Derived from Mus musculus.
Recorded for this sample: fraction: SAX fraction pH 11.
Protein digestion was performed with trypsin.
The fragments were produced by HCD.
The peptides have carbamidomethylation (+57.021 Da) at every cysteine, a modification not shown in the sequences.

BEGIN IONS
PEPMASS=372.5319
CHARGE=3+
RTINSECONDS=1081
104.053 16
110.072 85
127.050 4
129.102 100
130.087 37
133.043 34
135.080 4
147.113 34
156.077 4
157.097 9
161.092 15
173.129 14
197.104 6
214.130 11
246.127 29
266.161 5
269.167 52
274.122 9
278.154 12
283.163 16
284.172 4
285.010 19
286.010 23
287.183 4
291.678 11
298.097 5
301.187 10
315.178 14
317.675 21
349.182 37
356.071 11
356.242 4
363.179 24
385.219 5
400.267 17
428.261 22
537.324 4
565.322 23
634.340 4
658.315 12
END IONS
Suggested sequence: GRTLHCLMK [confident]
Modifications: only the fixed ones | Formula: C46H82N16O12S2 | Matched intensity: 60% | Bonds covered: 7 of 8 | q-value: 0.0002 | From protein: Golgi apparatus protein 1 (Glg1, Q61543) | Stretches of unproven order: G1-R2
Peak assignments: 104.05 = immonium M; 110.07 = immonium H; 129.10 = y1-H2O+; 130.09 = y1-NH3+; 133.04 = immonium C(cam); 147.11 = y1+; 197.10 = b2-NH3+; 214.13 = b2+; 278.15 = y2+; 283.16 = b5++; 287.18 = a3+; 315.18 = b3+; 363.18 = b6++; 400.27 = a4+; 428.26 = b4+; 537.32 = a5+; 565.32 = b5+